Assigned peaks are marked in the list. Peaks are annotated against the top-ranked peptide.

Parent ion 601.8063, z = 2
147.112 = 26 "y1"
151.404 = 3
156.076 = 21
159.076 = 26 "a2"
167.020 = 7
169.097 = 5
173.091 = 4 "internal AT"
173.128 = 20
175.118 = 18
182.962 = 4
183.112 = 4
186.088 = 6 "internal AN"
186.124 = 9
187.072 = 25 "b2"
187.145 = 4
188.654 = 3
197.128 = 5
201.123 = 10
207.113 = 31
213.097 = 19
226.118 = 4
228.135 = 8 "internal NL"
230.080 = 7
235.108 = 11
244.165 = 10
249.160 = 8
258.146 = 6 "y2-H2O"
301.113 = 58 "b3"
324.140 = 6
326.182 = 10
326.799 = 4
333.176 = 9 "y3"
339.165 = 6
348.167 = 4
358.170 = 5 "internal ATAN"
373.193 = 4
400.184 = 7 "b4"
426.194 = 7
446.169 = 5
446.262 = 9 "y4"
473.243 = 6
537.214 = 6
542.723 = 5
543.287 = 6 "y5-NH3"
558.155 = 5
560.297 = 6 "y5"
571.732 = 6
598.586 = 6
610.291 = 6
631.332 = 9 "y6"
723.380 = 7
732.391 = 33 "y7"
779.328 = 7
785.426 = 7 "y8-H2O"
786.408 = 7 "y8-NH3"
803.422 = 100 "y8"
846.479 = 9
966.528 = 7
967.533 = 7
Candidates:
  DANVATANLGEK - very high, 99%
Mods: none; Molecular formula: C49H83N15O20; Mass error: +3.5 ppm; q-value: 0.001; From protein: Secretogranin-1 (Chgb, O35314); Residues: 311-322; Organism: Rattus norvegicus; Neutral mass: 1201.598 Da

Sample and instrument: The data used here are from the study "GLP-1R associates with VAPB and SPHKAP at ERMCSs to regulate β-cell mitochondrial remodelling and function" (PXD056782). The biological source of the sample is Rattus norvegicus. The study asks how the activated GLP-1 receptor in pancreatic beta cells links to mitochondrial remodelling. Anti-FLAG co-immunoprecipitates from rat INS-1 832/3 cells stably expressing SNAP/FLAG-tagged human GLP-1R were analysed by label-free LC-MS/MS to define receptor interactors under vehicle versus brief agonist stimulation. Proteins were digested with trypsin. MS instrument: Q Exactive | fragmentation: HCD.